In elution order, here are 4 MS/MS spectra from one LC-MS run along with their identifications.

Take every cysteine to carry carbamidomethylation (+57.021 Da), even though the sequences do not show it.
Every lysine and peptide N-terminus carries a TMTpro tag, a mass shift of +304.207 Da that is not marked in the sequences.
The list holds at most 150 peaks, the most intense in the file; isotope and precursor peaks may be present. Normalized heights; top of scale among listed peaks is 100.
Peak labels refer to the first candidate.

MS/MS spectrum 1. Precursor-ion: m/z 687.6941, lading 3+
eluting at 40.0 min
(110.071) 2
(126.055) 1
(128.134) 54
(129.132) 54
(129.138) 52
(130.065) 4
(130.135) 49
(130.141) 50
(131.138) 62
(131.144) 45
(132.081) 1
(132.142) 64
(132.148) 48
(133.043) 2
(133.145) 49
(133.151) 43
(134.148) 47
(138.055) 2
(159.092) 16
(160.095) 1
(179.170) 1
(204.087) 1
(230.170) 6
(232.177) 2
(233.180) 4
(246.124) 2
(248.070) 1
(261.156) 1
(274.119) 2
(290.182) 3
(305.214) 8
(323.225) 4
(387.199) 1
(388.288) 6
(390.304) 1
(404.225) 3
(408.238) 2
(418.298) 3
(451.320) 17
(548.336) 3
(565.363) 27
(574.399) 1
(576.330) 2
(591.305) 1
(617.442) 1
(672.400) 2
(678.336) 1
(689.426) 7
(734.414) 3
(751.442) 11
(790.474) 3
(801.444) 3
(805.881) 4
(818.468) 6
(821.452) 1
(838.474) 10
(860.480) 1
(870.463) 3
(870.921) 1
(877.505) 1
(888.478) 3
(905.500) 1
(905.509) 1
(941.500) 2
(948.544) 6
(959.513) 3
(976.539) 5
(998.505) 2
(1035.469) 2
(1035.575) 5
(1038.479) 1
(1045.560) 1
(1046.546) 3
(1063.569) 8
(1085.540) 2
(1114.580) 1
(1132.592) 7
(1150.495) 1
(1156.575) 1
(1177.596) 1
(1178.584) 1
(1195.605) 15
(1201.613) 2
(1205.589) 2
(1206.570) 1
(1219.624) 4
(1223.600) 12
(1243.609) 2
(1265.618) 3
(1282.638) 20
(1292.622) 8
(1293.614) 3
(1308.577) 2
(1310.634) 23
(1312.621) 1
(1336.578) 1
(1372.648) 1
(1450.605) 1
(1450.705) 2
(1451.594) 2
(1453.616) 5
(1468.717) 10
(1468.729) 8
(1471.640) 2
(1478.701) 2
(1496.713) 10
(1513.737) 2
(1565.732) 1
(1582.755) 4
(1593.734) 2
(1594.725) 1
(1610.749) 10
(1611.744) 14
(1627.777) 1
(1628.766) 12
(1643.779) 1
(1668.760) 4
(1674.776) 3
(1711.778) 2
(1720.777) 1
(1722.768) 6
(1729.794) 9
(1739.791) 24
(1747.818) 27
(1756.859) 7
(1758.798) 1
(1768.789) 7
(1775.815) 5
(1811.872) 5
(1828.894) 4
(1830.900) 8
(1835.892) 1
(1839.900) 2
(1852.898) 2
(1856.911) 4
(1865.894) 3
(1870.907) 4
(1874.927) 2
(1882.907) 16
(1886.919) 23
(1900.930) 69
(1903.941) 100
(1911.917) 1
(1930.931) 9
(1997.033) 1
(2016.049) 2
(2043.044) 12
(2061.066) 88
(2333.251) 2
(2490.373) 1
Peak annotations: tag reporter 128.134; tag reporter 129.132; tag reporter 129.138; tag reporter 130.135; tag reporter 130.141; tag reporter 131.138; tag reporter 131.144; tag reporter 132.142; tag reporter 132.148; imm C(cam) 133.043; tag reporter 133.145; tag reporter 133.151; tag reporter 134.148; imm W 159.092; imm W iso1 160.095; whole tag 305.214; a_1 390.304; b_1 418.298; y_1 451.320; y_2-NH3 548.336; y_2 565.363; b_2 574.399; b_3-NH3 672.400; b_3 689.426; y_3-NH3 734.414; y_3 751.442; a_4 790.474; b_4-NH3 801.444; b_11²⁺ 805.881; b_4 818.468; y_4-NH3 821.452; y_4 838.474; a_5 877.505; b_5-NH3 888.478; b_5 905.500; a_6 948.544; b_6-NH3 959.513; b_6 976.539; y_5 998.505; a_7 1035.575; b_7-H2O 1045.560; b_7-NH3 1046.546; b_7 1063.569; y_6 1085.540; y_7 1156.575; a_8 1195.605; b_8-H2O 1205.589; b_8-NH3 1206.570; b_8 1223.600; y_8 1243.609; a_9 1282.638; b_9-H2O 1292.622; b_9 1310.634; y_9 1372.648; a_10 1468.717; b_10-H2O 1478.701; b_10 1496.713; a_11 1582.755; b_11-NH3 1593.734; b_11-NH3 iso1 1594.725; b_11 1610.749; b_11 iso1 1611.744; y_11 1643.779; prec 2061.066
Candidate: IRDESASCSWNK, very high

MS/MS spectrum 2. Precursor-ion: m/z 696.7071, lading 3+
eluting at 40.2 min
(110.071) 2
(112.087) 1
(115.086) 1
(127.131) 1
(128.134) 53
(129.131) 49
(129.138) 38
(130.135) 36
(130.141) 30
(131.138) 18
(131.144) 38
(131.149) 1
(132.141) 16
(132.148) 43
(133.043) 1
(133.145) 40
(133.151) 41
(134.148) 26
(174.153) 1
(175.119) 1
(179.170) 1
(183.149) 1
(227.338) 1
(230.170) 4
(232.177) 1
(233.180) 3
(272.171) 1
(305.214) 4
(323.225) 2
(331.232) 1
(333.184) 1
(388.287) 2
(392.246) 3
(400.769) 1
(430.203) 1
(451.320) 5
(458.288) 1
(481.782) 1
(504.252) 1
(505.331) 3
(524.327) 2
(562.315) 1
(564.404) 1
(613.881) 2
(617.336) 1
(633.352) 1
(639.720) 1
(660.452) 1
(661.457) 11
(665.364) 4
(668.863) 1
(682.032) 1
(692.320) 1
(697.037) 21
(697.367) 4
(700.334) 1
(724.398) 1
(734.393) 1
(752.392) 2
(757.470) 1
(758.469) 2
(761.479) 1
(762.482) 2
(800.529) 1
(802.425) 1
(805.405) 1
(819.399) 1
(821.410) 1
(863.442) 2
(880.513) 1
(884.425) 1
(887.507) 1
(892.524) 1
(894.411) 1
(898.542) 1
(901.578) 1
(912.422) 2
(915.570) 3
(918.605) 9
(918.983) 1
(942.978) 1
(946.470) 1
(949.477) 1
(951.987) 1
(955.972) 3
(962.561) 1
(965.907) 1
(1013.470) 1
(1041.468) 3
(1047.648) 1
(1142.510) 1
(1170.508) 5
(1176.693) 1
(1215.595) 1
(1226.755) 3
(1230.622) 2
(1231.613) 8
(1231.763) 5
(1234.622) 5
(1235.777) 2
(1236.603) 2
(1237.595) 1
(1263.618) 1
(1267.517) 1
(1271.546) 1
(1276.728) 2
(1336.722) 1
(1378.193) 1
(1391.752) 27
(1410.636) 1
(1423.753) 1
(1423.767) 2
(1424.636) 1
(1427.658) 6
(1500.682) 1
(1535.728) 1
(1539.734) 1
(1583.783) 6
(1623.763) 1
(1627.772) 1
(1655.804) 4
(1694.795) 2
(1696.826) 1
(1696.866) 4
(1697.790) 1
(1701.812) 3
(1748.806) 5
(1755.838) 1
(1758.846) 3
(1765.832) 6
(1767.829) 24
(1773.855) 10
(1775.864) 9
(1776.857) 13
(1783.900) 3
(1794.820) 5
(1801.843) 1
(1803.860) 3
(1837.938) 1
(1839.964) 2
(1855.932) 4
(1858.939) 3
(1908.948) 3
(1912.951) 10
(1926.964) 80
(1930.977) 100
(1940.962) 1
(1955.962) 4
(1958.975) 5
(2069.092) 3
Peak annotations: imm H 110.071; imm R-NH3 112.087; tag reporter 127.131; tag reporter 128.134; tag reporter 129.131; tag reporter 129.138; tag reporter 130.135; tag reporter 130.141; tag reporter 131.138; tag reporter 131.144; tag reporter 131.149; tag reporter 132.141; tag reporter 132.148; imm C(cam) 133.043; tag reporter 133.145; tag reporter 133.151; tag reporter 134.148; y_1 175.119; whole tag 305.214; b_2 505.331; y_5²⁺ 524.327; y_7²⁺ 668.863; a_4 724.398; b_4 752.392; a_5 884.425; b_5-H2O 894.411; b_5 912.422; a_6 1013.470; b_6 1041.468; y_5 1047.648; y_6 1176.693; y_7 1336.722; y_9 1583.783
Candidate: ISSCCEFKHRR, high

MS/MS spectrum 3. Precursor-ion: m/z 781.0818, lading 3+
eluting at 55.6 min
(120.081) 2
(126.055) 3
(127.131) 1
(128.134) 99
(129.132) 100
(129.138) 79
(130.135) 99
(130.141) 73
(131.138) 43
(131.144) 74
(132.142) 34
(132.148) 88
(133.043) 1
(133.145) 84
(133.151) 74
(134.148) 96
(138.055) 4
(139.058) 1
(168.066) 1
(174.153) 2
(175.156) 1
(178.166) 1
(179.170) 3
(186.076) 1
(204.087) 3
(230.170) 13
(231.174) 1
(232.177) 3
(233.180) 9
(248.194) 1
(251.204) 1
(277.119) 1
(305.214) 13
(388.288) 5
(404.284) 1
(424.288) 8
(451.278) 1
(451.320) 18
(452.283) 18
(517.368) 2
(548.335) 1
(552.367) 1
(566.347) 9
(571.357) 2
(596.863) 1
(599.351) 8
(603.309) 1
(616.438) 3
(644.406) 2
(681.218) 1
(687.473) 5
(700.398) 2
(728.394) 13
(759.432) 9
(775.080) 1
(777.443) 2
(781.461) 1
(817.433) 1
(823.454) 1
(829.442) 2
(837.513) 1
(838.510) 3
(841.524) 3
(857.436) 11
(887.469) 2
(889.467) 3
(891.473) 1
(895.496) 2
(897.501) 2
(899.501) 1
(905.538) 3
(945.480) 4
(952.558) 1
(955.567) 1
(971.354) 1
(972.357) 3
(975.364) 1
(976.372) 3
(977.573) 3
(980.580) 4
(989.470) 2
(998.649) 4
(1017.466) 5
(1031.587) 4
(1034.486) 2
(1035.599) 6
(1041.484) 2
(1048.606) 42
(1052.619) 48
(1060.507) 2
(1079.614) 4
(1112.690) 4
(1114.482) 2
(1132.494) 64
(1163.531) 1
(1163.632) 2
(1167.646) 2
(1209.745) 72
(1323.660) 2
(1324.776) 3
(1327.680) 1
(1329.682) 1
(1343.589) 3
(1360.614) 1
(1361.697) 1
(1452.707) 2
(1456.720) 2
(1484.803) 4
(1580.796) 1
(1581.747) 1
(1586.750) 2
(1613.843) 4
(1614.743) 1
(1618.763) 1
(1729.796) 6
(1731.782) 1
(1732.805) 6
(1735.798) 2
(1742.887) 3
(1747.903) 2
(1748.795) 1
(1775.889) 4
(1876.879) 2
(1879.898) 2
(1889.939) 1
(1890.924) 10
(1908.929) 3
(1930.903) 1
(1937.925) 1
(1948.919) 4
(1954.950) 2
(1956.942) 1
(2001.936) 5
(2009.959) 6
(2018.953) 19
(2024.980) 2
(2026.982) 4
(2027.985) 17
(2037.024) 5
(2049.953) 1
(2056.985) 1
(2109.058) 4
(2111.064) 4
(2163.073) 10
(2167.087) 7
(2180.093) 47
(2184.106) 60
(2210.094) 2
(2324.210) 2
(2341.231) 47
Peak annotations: imm F 120.081; tag reporter 127.131; tag reporter 128.134; tag reporter 129.132; tag reporter 129.138; tag reporter 130.135; tag reporter 130.141; tag reporter 131.138; tag reporter 131.144; tag reporter 132.142; tag reporter 132.148; imm C(cam) 133.043; tag reporter 133.145; tag reporter 133.151; tag reporter 134.148; whole tag 305.214; a_1 424.288; y_1 451.320; b_1 452.283; y_2-H2O 548.335; y_2 566.347; a_2 571.357; y_5-NH3²⁺ 596.863; b_2 599.351; int. PNK 644.406; a_3 700.398; b_3 728.394; int. DPNK 759.432; prec-H2O³⁺ 775.080; a_4 829.442; b_4 857.436; y_10²⁺ 945.480; a_5 989.470; y_3 998.649; b_5 1017.466; y_4 1112.690; b_6-H2O 1114.482; b_6 1132.494; y_5 1209.745; y_6 1324.776; b_8 1343.589; y_7 1484.803; y_8 1613.843; y_9 1742.887; a_9 1747.903; b_9 1775.889; y_10 1889.939; b_10 1890.924; prec 2341.231
Candidate: FFEECDPNKDK, very high

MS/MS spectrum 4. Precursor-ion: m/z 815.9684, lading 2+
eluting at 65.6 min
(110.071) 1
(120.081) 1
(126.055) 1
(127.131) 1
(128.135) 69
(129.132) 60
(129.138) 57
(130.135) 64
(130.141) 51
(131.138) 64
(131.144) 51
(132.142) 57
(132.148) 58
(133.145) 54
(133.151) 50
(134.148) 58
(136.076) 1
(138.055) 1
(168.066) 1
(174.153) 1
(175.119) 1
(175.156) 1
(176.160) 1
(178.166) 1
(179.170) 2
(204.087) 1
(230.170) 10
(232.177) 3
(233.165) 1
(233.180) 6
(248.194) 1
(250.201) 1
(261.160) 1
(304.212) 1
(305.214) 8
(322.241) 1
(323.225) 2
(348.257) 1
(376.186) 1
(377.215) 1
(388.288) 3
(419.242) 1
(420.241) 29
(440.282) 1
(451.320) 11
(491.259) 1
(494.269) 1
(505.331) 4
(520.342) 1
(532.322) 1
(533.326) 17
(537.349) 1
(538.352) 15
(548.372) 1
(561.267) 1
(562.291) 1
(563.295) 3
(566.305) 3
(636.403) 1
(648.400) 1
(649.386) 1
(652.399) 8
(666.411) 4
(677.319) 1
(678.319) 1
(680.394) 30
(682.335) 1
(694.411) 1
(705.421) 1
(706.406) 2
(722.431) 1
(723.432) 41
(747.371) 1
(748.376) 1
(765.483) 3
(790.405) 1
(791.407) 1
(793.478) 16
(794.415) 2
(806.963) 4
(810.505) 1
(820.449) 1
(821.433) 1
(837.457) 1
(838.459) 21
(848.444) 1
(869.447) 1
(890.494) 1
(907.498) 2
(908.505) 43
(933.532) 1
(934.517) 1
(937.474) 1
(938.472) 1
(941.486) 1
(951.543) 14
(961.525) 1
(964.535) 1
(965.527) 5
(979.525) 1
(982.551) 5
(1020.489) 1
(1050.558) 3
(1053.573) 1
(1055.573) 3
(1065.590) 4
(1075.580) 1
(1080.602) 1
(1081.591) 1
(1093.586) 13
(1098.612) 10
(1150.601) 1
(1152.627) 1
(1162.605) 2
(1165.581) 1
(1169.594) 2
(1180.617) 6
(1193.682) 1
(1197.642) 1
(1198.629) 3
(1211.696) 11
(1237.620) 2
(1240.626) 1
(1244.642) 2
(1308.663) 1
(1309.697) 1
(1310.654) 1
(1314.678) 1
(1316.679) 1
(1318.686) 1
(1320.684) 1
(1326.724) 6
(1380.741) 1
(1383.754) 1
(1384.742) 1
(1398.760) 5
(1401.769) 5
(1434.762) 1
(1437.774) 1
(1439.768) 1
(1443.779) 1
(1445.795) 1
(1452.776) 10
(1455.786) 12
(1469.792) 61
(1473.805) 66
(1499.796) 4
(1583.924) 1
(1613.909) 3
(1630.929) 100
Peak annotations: imm F 120.081; tag reporter 127.131; tag reporter 128.135; tag reporter 129.132; tag reporter 129.138; tag reporter 130.135; tag reporter 130.141; tag reporter 131.138; tag reporter 131.144; tag reporter 132.142; tag reporter 132.148; tag reporter 133.145; tag reporter 133.151; tag reporter 134.148; int. LF-CO 233.165; int. LF 261.160; whole tag 305.214; int. FID 376.186; b_1 420.241; y_1 451.320; a_2 505.331; y_2-H2O 520.342; b_2 533.326; y_2 538.352; y_3-H2O 648.400; y_3-NH3 649.386; a_3 652.399; y_3 666.411; b_3 680.394; y_4-H2O 705.421; y_4-NH3 706.406; y_4 723.432; a_4 765.483; b_4 793.478; prec-H2O²⁺ 806.963; y_5-H2O 820.449; y_5-NH3 821.433; y_5 838.459; b_5-H2O 890.494; b_5 908.505; y_6-H2O 933.532; y_6-NH3 934.517; y_6 951.543; b_6 965.527; a_7 1065.590; b_7-H2O 1075.580; y_7-H2O 1080.602; y_7-NH3 1081.591; b_7 1093.586; y_7 1098.612; a_8 1152.627; b_8-H2O 1162.605; b_8 1180.617; y_8-H2O 1193.682; y_8 1211.696; prec 1630.929
Candidate: DLFIDGQSK, very high

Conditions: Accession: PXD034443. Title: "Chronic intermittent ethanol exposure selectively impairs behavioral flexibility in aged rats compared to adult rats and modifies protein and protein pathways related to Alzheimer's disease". This one is from Rattus norvegicus. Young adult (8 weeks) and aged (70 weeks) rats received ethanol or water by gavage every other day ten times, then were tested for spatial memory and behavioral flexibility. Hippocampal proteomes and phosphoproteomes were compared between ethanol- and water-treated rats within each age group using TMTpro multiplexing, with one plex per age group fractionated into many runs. The sample: material: hippocampus; time: aged (70 weeks old at start); tmt mix: ethanol gavage and water gavage rats; fraction: 3. Protease: trypsin. Spectra from Q Exactive HF.